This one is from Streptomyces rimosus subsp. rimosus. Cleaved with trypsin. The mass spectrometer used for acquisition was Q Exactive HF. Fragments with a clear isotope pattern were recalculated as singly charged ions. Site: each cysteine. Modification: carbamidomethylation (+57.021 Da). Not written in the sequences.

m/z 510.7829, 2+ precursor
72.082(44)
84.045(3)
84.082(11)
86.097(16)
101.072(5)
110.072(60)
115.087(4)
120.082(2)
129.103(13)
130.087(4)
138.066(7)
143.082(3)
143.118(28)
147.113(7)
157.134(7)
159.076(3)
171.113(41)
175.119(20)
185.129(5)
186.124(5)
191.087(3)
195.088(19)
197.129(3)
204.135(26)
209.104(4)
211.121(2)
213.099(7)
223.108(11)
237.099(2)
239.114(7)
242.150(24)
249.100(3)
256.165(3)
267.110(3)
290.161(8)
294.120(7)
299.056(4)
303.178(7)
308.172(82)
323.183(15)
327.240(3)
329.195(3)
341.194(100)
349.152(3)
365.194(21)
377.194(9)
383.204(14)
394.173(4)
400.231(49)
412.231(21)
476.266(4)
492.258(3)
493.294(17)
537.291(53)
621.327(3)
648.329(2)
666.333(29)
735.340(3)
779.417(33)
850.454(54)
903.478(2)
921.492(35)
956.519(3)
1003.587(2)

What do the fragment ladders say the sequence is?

The precursor, m/z 510.7829 with charge state 2+, has neutral mass 1019.551 Da.

y fragments, read from the C-terminus, starting with one water and one proton (19.018):
y1 175.119: +156.101 = R
y2 303.178: +128.059 = Q
y3 400.231: +97.053 = P
y4 537.291: +137.060 = H
y5 666.333: +129.042 = E
y6 779.417: +113.084 = L/I
y7 850.454: +71.037 = A
y8 921.492: +71.038 = A
Final y -> MH+: 99.07 = V

b-ion series, N-terminus onward, starting at 1.007 (a proton):
b2 171.113: +170.106 = a gap (could be A + V, or G + L/I, in either order)
b3 242.150: +71.037 = A

VAALEHPQR is the matched peptide, and its calculated mass is 1019.551 Da. The steps do not tell L from I, so the letters chosen there are not shown by the ladders.

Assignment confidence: 99%
Matched peaks:
ion	m/z
imm. H	110.072
y7	850.454
y4	537.291
y3	400.231
imm. V	72.082
b2	171.113
y8	921.492
y6	779.417
y5	666.333
a2	143.118
b3	242.150
y1	175.119
imm. L/I	86.097
y3-NH3	383.204
int. EH-CO	239.114
y2	303.178
int. AL-CO	157.134
imm. Q	101.072
int. AL	185.129
int. AA-CO	115.087
imm. E-H2O	84.045
int. AA	143.082
int. AAL	256.165
int. EH	267.110
int. EH-H2O	249.100
y8-H2O	903.478
y5-H2O	648.329